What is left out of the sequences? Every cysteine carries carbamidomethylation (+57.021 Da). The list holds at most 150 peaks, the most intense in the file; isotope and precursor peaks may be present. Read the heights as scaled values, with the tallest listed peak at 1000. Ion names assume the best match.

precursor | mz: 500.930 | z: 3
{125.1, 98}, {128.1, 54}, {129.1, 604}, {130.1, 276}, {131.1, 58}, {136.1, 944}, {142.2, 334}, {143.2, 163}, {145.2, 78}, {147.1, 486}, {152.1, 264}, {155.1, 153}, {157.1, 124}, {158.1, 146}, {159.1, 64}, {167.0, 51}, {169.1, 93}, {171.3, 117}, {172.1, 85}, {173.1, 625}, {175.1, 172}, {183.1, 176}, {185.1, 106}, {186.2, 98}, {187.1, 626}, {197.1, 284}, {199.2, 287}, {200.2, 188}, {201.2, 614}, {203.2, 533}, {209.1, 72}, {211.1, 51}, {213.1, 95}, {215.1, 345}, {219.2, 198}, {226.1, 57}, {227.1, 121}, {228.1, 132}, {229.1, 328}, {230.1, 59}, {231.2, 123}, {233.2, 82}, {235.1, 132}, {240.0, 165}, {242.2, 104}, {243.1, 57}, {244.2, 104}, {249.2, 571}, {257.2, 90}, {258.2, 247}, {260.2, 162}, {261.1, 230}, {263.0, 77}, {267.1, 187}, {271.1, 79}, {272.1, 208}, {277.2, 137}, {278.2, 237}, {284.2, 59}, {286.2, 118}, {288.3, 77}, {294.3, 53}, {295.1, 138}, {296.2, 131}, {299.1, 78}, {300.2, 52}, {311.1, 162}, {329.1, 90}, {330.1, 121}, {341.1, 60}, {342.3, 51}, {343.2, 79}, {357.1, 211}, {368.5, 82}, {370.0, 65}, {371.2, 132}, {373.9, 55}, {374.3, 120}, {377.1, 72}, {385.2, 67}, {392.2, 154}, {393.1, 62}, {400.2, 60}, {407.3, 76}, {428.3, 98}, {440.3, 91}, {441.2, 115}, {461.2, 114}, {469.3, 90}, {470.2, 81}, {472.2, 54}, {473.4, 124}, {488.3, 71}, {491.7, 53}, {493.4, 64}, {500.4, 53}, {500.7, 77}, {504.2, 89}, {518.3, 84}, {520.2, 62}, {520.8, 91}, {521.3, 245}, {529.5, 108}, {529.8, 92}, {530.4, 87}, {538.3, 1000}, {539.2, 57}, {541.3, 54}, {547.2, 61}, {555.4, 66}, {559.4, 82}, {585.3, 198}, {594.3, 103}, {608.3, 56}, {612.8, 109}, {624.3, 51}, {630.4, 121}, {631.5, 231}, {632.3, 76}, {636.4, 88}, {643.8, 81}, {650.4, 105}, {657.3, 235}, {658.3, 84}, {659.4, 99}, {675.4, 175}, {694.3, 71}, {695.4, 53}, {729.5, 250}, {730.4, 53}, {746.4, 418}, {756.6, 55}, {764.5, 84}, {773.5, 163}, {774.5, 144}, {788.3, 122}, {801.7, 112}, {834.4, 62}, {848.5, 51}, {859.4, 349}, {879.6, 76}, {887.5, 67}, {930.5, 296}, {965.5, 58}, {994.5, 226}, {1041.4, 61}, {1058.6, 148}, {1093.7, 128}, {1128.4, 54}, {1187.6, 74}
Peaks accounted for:
  147.1 y1 +K
  278.2 y2 +M
  441.2 y3 +Y
  538.3 y4 +P
  675.4 y5 +H
  746.4 y6 +A
  373.9 y6^2
  859.4 y7 +L
  930.5 y8 +A
  1058.6 y9 +Q
  529.8 y9^2
  1187.6 y10 +E
  594.3 y10^2
  643.8 y11^2 +V
  694.3 y12^2 +T
  215.1 b2 +LT
  129.1 y1-H2O
  260.2 y2-H2O
  261.1 y2-NH3
  520.2 y4-H2O
  657.3 y5-H2O
  197.1 b2-H2O
  624.3 b6-H2O
  187.1 a2
  136.1 immonium Y
  539.2 y4 13C
ID: LTVEQALAHPYMK (secure)
Mods: none | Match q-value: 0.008 | Protein: Mitogen-activated protein kinase (AB1Y20_002178, A0AB34J770) | Residues: 294-306 | Precursor neutral mass: 1499.768 Da | Residues whose order the peaks leave open: none

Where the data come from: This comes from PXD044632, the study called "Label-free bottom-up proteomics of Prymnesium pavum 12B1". This sample is of Prymnesium parvum origin. Recorded for this sample: strain: 12B1; material: lyophilized cell pellet; extract: tryptic peptides (urea/SDS lysate). Cleavage enzyme: trypsin. Setup: Orbitrap Fusion, HCD. Fragments were measured at unit resolution, so match them within 0.5 m/z.